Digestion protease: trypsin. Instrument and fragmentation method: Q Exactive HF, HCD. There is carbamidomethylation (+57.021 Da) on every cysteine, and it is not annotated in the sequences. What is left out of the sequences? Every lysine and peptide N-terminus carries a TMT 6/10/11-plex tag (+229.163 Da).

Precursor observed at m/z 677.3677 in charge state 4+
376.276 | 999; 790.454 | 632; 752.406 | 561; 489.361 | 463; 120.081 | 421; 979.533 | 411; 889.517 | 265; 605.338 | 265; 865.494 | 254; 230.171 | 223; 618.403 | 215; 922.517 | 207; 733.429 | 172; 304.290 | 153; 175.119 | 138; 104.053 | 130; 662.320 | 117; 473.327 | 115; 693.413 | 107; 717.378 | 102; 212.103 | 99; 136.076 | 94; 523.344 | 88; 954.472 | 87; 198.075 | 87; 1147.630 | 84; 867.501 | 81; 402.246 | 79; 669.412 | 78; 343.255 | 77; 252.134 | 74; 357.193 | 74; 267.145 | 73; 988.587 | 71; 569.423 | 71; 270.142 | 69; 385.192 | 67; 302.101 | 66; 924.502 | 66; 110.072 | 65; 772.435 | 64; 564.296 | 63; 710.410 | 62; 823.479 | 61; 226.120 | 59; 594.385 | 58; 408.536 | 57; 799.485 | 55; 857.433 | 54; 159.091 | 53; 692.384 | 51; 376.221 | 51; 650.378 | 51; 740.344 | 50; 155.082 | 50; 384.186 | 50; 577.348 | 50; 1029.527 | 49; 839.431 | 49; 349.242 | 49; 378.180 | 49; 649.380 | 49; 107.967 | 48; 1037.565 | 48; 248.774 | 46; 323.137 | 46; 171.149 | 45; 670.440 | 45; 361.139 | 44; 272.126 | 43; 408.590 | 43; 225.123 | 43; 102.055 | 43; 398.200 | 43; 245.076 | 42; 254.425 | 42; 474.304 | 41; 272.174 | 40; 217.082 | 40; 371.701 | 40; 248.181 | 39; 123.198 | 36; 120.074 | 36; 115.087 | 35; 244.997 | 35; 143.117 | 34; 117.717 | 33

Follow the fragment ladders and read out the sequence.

Precursor m/z 677.3677 at 4+ works out to 2705.442 Da neutral mass.

Series: y; read from: C-terminus; start: water plus a proton (19.018):
y1 376.276: +357.258 = K(+229.16)
y2 489.361: +113.085 = L/I
y3 618.403: +129.042 = E
y4 733.429: +115.026 = D
y5 790.454: +57.025 = G
y6 889.517: +99.063 = V
y7 988.587: +99.070 = V
Intact peptide (MH+) less the final y ion: 1717.86 = residues not identified by this step

The b series is read from the N-terminus and starts from a proton (1.007):
b1 343.255: +342.248 = L/I with the terminal +229.16
b3 605.338: +262.083 = possibly D + F, or M + M
b4 752.406: +147.068 = F
b5 865.494: +113.088 = L/I
b6 922.517: +57.023 = G
b7 979.533: +57.016 = G
b9 1147.630: +168.097 = possibly A + P

Between the cleavages of b 1147.630 and y 988.587, by the precursor mass: 571.24 = residues not identified by this step

Reading, N- to C-terminus: L[gap 262.083]FLGG[gap 168.097][gap 571.24]VVGDELK (unresolved stretches are given as masses). Leu and Ile weigh the same, so both are written L.

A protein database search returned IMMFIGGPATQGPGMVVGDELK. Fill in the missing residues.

262.083: MM, 262.081 by calculation
168.097: PA, 168.090 by calculation
571.24: TQGPGM, 571.242 by calculation
Calculated mass 2705.436 Da; observed 2705.442 Da.

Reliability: almost certain, 99%
Explained peaks: 102.055 immonium E; 104.053 immonium M; 120.081 immonium F; 155.082 int GP; 212.103 int GGP; 217.082 int DE-CO; 226.120 int GPA; 230.171 intact tag; 245.076 int DE; 272.126 int VGD; 302.101 int GDE; 343.255 b1; 376.276 y1; 384.186 int TQGP; 385.192 int PGMV; 489.361 y2; 577.348 a3; 605.338 b3; 618.403 y3; 733.429 y4; 752.406 b4; 772.435 y5-H2O; 790.454 y5; 865.494 b5; 889.517 y6; 922.517 b6; 979.533 b7; 988.587 y7; 1147.630 b9